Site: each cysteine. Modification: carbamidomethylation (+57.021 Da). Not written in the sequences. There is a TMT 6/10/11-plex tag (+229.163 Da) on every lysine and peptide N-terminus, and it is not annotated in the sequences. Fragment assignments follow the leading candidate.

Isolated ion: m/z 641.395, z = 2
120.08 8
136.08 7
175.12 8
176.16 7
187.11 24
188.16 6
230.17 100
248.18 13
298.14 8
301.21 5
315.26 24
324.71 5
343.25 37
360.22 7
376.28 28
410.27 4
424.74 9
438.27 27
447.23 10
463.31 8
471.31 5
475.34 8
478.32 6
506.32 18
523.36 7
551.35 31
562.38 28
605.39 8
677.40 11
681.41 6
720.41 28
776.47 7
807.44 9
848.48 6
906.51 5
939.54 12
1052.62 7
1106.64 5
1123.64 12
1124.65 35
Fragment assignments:
376.28 y1+
475.34 y2+
562.38 y3+
677.40 y4+
776.47 y5+
939.54 y6+
343.25 b1+
506.32 b2+
605.39 b3+
720.41 b4+
807.44 b5+
906.51 b6+
315.26 a1+
478.32 a2+
136.08 immonium Y
230.17 cleaved tag
ID: LYVN[Deamidated]SVK
Probability: 0.99
Monoisotopic mass: 1280.7746 Da; Share of listed intensity explained: 56%; Cleavages seen: 6 of 6; From protein: Rho guanine nucleotide exchange factor TIAM1 (TIAM1, Q13009); Position in protein: 873-879; Neutral mass: 1280.775 Da; Stretches of unproven order: none

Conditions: Origin (species): Homo sapiens. The sample: material: lung tissue; clinical group: never-smoker lung adenocarcinoma without EGFR or ALK alteration; extract: tryptic peptides, high-pH reversed-phase fraction, global proteome; fraction: 13. Digestion: trypsin. Precursors were fragmented using HCD; instrument: Q Exactive.